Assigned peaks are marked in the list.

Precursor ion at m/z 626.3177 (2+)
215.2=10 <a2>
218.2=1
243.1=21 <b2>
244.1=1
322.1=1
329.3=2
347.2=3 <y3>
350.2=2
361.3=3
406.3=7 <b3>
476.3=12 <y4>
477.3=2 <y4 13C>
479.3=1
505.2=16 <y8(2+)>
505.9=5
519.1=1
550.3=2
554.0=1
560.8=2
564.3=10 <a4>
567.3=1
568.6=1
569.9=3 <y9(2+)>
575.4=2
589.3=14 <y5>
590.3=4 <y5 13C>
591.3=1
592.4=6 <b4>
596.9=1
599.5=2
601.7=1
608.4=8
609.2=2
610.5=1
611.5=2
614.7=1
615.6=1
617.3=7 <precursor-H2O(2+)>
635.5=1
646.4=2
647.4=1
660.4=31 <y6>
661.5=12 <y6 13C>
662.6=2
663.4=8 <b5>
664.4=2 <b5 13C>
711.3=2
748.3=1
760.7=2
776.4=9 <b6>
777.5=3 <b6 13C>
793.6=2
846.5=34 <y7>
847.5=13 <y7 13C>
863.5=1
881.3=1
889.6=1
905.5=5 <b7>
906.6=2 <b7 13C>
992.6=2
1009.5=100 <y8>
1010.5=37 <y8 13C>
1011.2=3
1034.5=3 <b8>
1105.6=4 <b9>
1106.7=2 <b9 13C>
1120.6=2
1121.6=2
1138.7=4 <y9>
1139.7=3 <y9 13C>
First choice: IEYWALEEAK (prob. 99%)
PTMs: none
Theoretical neutral mass: 1250.6183 Da
Precursor mass error: +2.0 ppm
Explained intensity: 84%
Bond coverage: 9 of 9
Protein match: Rhamnose utilization protein RhaD (Predicted bifunctional aldolase and dehydrogenase)/NAD(P)-dependent dehydrogenase (Short-subunit alcohol dehydrogenase family) (HDF16_003978, A0A7W8E6H7)
Residues: 444-453
Observed mass: 1250.621 Da

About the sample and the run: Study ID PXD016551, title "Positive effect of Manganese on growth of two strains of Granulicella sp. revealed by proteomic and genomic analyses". Sample species: Granulicella sp. Sample details: strain: WH15; genome: CP042596; material: cells (cytosolic protein extract); time: day 4 of growth; medium: PSYL5 medium. The proteins underwent trypsin digestion. Fragment spectra were generated by CID and measured on LTQ Orbitrap Velos. The fragment scans are low resolution (about ±0.5 m/z).